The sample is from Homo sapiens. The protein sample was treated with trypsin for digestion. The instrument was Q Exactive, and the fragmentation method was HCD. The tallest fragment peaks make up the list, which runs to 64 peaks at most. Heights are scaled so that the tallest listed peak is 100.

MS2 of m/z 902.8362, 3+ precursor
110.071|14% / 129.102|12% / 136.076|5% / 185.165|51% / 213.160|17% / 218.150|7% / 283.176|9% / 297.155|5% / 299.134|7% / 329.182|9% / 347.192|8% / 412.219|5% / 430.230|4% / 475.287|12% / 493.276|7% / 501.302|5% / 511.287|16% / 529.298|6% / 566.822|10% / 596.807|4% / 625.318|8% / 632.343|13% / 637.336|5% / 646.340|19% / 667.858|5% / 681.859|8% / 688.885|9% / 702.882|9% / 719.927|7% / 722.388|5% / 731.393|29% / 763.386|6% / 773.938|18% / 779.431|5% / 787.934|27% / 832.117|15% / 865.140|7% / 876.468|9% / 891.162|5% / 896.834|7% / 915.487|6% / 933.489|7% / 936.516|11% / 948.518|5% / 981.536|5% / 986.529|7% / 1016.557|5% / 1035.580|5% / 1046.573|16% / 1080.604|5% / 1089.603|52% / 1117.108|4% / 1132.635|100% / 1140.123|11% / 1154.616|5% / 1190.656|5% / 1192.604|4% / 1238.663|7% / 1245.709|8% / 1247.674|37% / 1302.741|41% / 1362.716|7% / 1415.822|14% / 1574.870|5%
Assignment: LVGGTTPGKGGQTHLGLPVFNTVKEAK
Conf.: 99%
Bond coverage: 17 of 26 | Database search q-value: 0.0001 | From protein: Succinate--CoA ligase [ADP/GDP-forming] subunit alpha, mitochondrial (SUCLG1, P53597) | Organism: Homo sapiens | Precursor neutral mass: 2705.487 Da
Assignments: y2 218.150; y3 347.192; y4 475.287; y8 936.516; y9 1035.580; y10 1132.635; y10++ 566.822; y11 1245.709; y12 1302.741; y13 1415.822; y18++ 948.518; y21++ 1089.603; y22++ 1140.123; y23++ 1190.656; y25++ 1247.674; y25+++ 832.117; y26+++ 865.140; b2 213.160; b6 529.298; b13 1154.616; b14++ 646.340; b15++ 702.882; b16++ 731.393; b17 1574.870; b17++ 787.934; b21++ 1016.557; y1-H2O 129.102; y3-H2O 329.182; y21-H2O++ 1080.604; y25-H2O++ 1238.663; b6-H2O 511.287; b14-H2O++ 637.336; b16-H2O++ 722.388; a2 185.165; a6 501.302; prec-H2O+++ 896.834; PGK internal 283.176; immonium H 110.071